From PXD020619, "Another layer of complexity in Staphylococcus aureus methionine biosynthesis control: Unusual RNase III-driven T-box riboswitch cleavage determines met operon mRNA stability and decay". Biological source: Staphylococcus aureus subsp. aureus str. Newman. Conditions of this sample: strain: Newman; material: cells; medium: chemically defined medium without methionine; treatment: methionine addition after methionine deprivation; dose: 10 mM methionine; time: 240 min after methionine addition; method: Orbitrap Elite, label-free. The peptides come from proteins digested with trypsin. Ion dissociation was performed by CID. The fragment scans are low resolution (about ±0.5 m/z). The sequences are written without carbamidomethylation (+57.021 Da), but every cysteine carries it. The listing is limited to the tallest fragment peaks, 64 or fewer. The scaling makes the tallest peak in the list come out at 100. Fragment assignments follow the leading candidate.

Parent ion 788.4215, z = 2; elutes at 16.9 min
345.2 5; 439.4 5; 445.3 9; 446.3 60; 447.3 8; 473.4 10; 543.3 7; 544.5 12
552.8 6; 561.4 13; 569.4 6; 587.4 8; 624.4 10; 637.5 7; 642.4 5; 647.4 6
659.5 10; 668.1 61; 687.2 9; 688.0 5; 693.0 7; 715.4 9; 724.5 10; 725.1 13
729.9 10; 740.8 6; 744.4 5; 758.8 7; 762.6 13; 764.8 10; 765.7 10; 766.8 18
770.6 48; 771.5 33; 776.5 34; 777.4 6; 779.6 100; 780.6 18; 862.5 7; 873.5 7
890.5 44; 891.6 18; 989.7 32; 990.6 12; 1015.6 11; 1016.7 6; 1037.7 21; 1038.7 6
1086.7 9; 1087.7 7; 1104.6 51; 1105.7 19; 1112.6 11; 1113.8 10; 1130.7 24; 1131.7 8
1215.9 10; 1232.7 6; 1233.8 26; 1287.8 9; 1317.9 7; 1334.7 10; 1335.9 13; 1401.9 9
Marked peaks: 345.2 [y3 +AVR], 446.3 [y4 +T], 561.4 [y5 +D], 776.5 [y7 +SK], 890.5 [y8 +N], 989.7 [y9 +V], 1104.6 [y10 +D], 552.8 [y10^2+], 1233.8 [y11 +E], 1334.7 [y12 +T], 668.1 [y12^2+], 724.5 [y13^2+ +L], 587.4 [b5], 1015.6 [b9], 1130.7 [b10 +D], 1401.9 [b13 +TAV], 543.3 [y5-H2O], 873.5 [y8-NH3], 1086.7 [y10-H2O], 715.4 [y13-H2O^2+], 569.4 [b5-H2O], 1112.6 [b10-H2O], 779.6 [parent-H2O^2+], 447.3 [y4 isotope], 777.4 [y7 isotope], 891.6 [y8 isotope], 990.6 [y9 isotope], 1016.7 [b9 isotope], 1087.7 [y10-H2O isotope], 1105.7 [y10 isotope], 1131.7 [b10 isotope]
Putative peptide: KLTEDVNSKDTAVR (low, 50%); or KITEDVNSKDTAVR (low, 50%)
I/L variants: identical fragment masses.
Precursor neutral mass: 1574.828 Da